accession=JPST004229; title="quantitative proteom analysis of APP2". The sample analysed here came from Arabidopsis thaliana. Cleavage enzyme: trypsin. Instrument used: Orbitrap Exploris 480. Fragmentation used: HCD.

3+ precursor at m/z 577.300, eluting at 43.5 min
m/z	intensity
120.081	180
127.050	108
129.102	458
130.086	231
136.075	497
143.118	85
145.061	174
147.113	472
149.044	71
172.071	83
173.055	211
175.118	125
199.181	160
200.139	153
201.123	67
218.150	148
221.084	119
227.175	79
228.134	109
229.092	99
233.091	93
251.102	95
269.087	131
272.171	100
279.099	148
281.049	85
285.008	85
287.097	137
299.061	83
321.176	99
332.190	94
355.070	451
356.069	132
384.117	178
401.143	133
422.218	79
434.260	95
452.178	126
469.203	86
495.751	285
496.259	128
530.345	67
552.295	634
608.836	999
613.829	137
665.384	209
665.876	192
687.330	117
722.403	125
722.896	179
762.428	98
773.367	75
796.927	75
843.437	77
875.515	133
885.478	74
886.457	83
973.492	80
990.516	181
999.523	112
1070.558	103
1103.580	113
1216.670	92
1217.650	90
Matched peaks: 147.113 y1 +K, 218.150 y2 +A, 332.190 y3 +N, 687.330 y6 +PEE, 843.437 y7 +R, 422.218 y7^2, 990.516 y8 +F, 495.751 y8^2, 1103.580 y9 +L, 552.295 y9^2, 1216.670 y10 +L, 608.836 y10^2, 665.384 y11^2 +I, 722.403 y12^2 +N, 173.055 b2 +DG, 287.097 b3 +N, 401.143 b4 +N, 129.102 y1-18, 130.086 y1-17, 200.139 y2-18, 201.123 y2-17, 269.087 b3-18, 384.117 b4-17, 145.061 a2, 172.071 GN internal, 199.181 IL-28 internal, 227.175 IL internal, 228.134 NI internal, 229.092 NN internal, 530.345 LLFR internal, 120.081 imm F
Peptide: DGNNILLFRPEENAK, 99%
Elemental formula: C75H120N22O25
Calculated monoisotopic mass: 1728.8795 Da
Matched intensity: 60%
Backbone bonds with an ion: 11 of 14
Neutral mass: 1728.878 Da